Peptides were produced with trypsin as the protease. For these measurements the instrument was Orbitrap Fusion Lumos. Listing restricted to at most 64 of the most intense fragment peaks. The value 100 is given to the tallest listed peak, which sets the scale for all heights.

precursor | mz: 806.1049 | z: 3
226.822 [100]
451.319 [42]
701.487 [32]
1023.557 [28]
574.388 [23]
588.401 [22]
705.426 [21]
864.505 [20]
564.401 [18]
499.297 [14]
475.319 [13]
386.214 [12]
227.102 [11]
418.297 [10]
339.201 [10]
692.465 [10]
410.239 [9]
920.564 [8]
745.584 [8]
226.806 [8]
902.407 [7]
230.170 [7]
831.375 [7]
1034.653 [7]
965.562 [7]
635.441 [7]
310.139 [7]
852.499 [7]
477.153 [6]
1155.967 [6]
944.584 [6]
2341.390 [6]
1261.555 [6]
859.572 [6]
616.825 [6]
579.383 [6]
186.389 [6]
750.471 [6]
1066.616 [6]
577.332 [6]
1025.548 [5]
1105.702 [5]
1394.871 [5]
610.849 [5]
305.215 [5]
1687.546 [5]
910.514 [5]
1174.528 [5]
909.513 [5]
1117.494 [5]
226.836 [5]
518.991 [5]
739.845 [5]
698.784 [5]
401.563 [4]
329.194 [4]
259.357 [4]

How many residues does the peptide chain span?
The peptide has 18 residues.

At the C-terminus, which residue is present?
Lysine (K)

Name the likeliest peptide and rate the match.
#1 [+304.2071]-IGVMFGNPETTTGGN[+0.9840]ALK[+304.2071], almost certain

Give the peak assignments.
451.319 → y1
1023.557 → b7
574.388 → b3
705.426 → b4
864.505 → y6
564.401 → y2
475.319 → b2
418.297 → b1
965.562 → y7
635.441 → y3
852.499 → b5
750.471 → y4
1066.616 → y8
305.215 → tag ion
910.514 → b6 isotope
909.513 → b6

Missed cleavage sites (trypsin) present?
It has none.